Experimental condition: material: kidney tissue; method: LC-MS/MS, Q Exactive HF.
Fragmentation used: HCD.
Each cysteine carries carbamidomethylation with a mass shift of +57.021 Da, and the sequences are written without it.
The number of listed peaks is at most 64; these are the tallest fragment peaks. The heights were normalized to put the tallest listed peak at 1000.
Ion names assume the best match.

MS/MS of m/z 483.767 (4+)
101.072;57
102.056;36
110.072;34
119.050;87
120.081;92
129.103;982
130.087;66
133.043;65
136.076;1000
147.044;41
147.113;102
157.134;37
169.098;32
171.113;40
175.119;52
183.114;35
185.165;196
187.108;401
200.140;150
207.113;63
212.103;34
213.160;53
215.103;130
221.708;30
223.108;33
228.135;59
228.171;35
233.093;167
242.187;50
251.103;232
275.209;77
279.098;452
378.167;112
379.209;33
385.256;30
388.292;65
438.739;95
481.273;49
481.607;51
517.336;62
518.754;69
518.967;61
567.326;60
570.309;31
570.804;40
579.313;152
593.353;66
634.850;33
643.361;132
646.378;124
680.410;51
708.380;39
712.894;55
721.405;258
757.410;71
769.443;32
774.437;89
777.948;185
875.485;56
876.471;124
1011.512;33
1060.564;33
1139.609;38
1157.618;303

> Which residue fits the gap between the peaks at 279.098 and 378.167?
The spacing of 99.069 matches valine (V), whose residue mass is 99.068.

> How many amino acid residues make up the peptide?
17 residues.

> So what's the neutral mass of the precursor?
That works out to 1931.039 Da: (m/z − 1.00728) × 4.

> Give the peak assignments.
147.113 -> y1 +K, 275.209 -> y2 +K, 388.292 -> y3 +L, 517.336 -> y4 +E, 646.378 -> y5 +E, 774.437 -> y6 +Q, 875.485 -> y7 +T, 1060.564 -> y9 +NA, 1157.618 -> y10 +P, 579.313 -> y10^2, 643.361 -> y11^2 +K, 721.405 -> y13^2 +GV, 481.273 -> y13^3, 777.948 -> y14^2 +L, 518.967 -> y14^3, 279.098 -> b2 +YD, 378.167 -> b3 +V, 129.103 -> y1-H2O, 130.087 -> y1-NH3, 1139.609 -> y10-H2O, 570.309 -> y10-H2O^2, 634.850 -> y11-NH3^2, 712.894 -> y13-NH3^2, 570.804 -> b11-H2O^2, 251.103 -> a2, 171.113 -> int LG, 185.165 -> int VL-CO, 187.108 -> int DV-CO, 212.103 -> int PN, 213.160 -> int VL, 215.103 -> int DV, 228.171 -> int VK, 242.187 -> int LK, 101.072 -> imm Q, 102.056 -> imm E, 136.076 -> imm Y, 481.607 -> y13^3 13C

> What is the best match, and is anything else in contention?
1) YDVLGVKPNATQEELKK (confidence 99%)